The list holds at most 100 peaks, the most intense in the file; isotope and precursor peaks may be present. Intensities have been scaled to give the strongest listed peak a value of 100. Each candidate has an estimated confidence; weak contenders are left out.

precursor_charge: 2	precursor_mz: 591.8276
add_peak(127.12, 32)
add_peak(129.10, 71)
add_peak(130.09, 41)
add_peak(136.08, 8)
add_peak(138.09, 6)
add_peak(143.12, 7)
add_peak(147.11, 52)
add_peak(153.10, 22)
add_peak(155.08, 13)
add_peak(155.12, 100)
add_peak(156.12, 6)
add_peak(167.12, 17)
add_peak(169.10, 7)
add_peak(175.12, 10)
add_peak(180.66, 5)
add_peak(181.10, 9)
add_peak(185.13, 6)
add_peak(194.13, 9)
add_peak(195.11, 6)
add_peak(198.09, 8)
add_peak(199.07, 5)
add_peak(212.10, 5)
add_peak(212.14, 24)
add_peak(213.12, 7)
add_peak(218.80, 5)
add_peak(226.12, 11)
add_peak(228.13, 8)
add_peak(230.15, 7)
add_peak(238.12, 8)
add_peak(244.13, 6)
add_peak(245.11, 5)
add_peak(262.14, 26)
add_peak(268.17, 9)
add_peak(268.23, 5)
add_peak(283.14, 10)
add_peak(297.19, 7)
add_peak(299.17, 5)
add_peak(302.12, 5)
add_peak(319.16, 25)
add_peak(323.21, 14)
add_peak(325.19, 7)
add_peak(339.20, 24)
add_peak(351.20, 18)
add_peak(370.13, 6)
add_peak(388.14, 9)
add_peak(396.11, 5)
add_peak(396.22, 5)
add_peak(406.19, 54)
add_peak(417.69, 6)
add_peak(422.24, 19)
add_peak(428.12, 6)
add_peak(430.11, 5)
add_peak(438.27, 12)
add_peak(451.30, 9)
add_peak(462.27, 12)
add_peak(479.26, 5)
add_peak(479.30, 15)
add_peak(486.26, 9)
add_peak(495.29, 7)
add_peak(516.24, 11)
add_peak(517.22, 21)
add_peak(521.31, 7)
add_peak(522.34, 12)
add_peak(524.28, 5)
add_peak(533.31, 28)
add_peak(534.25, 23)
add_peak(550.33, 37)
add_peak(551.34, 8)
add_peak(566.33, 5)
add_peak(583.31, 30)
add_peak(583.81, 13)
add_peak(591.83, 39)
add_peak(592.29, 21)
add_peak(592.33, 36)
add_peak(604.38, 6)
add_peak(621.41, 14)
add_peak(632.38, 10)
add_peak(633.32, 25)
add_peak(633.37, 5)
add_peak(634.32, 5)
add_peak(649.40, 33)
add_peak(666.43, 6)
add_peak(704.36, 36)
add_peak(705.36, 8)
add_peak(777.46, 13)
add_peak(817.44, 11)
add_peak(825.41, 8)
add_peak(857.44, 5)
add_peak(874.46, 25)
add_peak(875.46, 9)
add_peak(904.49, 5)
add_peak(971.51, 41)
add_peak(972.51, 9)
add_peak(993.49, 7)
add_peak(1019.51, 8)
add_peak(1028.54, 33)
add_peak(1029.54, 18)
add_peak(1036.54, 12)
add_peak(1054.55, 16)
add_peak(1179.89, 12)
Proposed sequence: (+26)-KGPGLAVQSGDK - very likely
Modifications: an acetaldehyde adduct on the N-terminus
Calculated mass: 1181.6404 Da
Cleavages seen: 11 of 11
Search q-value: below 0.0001
Explained peaks: y1 147.11 | y2 262.14 | y3 319.16 | y4 406.19 | y5 534.25 | y6 633.32 | y7 704.36 | y8 817.44 | y9 874.46 | y10 971.51 | y10++ 486.26 | y11 1028.54 | b1 155.12 | b2 212.14 | b5 479.30 | b6 550.33 | b7 649.40 | b8 777.46 | b11 1036.54 | y1-H2O 129.10 | y1-NH3 130.09 | y2-H2O 244.13 | y2-NH3 245.11 | y5-H2O 516.24 | y5-NH3 517.22 | y9-NH3 857.44 | b2-H2O 194.13 | b2-NH3 195.11 | b5-NH3 462.27 | b6-NH3 533.31 | b7-NH3 632.38 | b10-NH3 904.49 | b11-NH3 1019.51 | a1 127.12 | a5 451.30 | a6 522.34 | a7 621.41 | precursor-NH3++ 583.31 | precursor++ 591.83 | internal GP 155.08 | internal LA 185.13 | internal GPG 212.10 | internal VQ 228.13 | internal PGL 268.17 | internal AVQ 299.17 | internal GPGL 325.19 | internal PGLA 339.20 | internal QSGD 388.14 | internal PGLAV 438.27 | internal PGLAVQ 566.33 | b1 isotope 156.12 | b6 isotope 551.34 | precursor-NH3++ isotope 583.81 | precursor++ isotope 592.33 | b7-NH3 isotope 633.37 | y6 isotope 634.32 | y7 isotope 705.36 | y9 isotope 875.46 | y10 isotope 972.51 | y11 isotope 1029.54

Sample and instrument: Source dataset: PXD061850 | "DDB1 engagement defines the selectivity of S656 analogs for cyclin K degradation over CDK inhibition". The sample material stems from Homo sapiens. The sample: strain: OCI-AML5; material: cells. Proteolysis: trypsin. Which instrument and fragmentation? Q Exactive HF and HCD.